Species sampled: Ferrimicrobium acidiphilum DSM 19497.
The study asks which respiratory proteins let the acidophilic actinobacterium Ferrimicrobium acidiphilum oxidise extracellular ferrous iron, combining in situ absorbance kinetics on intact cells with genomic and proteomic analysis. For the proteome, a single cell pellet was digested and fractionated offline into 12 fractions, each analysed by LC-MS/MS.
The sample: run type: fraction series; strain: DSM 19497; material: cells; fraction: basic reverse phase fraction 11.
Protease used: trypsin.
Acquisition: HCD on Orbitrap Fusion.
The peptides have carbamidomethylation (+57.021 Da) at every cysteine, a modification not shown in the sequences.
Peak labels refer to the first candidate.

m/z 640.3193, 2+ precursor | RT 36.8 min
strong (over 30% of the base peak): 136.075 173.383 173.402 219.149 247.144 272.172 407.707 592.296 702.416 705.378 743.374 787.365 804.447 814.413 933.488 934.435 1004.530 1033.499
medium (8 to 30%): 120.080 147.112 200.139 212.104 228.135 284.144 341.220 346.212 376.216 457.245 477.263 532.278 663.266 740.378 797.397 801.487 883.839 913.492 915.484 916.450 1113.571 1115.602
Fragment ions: 272.172 y2+ +PR, 787.365 y7+, 934.435 y8+ +F, 1033.499 y9+ +V, 247.144 b2+ +VF, 346.212 b3+ +V, 219.149 a2+, 120.080 imm F
Sequence: VFVFGDLDDPR
Chance of being right: 90%
Modifications: none
Elemental formula: C59H86N14O18
Explained intensity: 31%
Precursor neutral mass: 1278.624 Da
Order not shown by the fragments: V1-F2, G5-D9, P10-R11